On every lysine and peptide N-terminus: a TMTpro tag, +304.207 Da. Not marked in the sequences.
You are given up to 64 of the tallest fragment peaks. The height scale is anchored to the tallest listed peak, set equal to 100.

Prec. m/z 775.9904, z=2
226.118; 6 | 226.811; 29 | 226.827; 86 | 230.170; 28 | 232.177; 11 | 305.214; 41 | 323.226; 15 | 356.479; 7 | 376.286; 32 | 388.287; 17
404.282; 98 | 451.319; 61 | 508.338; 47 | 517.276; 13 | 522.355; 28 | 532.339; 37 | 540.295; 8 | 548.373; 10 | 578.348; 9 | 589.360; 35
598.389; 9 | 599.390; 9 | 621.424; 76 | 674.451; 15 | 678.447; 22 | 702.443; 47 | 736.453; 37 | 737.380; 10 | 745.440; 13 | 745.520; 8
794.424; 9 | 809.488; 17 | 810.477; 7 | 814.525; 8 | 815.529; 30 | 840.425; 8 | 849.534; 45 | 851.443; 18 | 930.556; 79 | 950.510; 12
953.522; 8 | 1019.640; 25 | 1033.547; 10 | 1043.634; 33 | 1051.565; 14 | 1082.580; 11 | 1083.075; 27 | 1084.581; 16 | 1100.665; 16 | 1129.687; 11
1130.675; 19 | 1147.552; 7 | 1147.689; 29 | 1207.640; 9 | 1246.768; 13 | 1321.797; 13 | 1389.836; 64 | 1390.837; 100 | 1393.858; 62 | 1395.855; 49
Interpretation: VQGILDLGK
Match confidence: 99%
Modifications: only the fixed ones
Precursor mass error: -1.7 ppm
Intensity explained: 50%
From protein: Lipoprotein releasing system transmembrane protein (lolC, Q6MMY1)
Location: 185-193
Organism: Bdellovibrio bacteriovorus
Neutral mass: 1549.966 Da
Order not shown by the fragments: none
What each peak is: 451.319 -> y1, 508.338 -> y2, 621.424 -> y3, 736.453 -> y4, 849.534 -> y5, 1019.640 -> y7, 1147.689 -> y8, 404.282 -> b1, 532.339 -> b2, 589.360 -> b3, 702.443 -> b4, 815.529 -> b5, 930.556 -> b6, 1043.634 -> b7, 1100.665 -> b8, 1129.687 -> y8-H2O, 1130.675 -> y8-NH3, 376.286 -> a1, 674.451 -> a4, 305.214 -> whole tag

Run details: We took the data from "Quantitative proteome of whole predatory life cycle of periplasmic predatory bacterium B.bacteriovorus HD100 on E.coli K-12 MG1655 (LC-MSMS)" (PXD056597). Taxon: Bdellovibrio bacteriovorus HD100. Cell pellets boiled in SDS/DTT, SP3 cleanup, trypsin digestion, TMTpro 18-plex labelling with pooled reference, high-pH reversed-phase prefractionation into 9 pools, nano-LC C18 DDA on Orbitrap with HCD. Digestion: trypsin. Tandem mass spectra were obtained on Orbitrap Fusion Lumos.